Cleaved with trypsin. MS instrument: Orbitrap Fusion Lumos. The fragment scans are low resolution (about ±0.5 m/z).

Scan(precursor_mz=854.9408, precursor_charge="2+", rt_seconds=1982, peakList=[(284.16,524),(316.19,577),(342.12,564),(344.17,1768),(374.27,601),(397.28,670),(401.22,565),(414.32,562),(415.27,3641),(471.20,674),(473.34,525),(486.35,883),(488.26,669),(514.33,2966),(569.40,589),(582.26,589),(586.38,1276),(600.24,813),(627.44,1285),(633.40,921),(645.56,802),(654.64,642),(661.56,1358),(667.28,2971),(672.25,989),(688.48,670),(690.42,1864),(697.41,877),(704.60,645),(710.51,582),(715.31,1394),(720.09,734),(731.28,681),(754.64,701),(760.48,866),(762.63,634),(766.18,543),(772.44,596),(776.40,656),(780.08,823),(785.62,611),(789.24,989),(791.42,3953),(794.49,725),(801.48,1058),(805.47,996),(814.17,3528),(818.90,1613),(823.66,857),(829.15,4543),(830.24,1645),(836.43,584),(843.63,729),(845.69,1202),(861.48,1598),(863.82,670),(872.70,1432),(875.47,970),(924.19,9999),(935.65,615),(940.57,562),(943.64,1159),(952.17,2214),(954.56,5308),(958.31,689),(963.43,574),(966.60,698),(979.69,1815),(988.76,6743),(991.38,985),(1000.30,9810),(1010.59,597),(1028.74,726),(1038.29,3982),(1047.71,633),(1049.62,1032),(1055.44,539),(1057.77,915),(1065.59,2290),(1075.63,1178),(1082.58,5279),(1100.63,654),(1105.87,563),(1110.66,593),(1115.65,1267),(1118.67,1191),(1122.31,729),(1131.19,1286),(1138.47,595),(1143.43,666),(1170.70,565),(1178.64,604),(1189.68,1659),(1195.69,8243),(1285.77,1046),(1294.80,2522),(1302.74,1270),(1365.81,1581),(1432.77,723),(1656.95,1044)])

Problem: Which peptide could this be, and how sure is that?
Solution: {"DDIAVLQYTGGTTGVAK": 0.99}

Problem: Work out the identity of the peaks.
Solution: a3 (316.19), b3 (344.17), y4 (374.27), b4-H2O (397.28), b4 (415.27), a5 (486.35), b5 (514.33), b6 (627.44), y7 (633.40), y8 (690.42), y9 (791.42), y10 (954.56), y11-NH3 (1065.59), y11 (1082.58), b11-H2O (1115.65), y12-NH3 (1178.64), y12 (1195.69), y13 (1294.80), y14 (1365.81)

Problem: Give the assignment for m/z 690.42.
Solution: The peak at m/z 690.42 is assigned to y8, which represents the last 8 residues (GGTTGVAK), charge 1+.

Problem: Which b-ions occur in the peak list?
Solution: b3, b4, b5 and b6.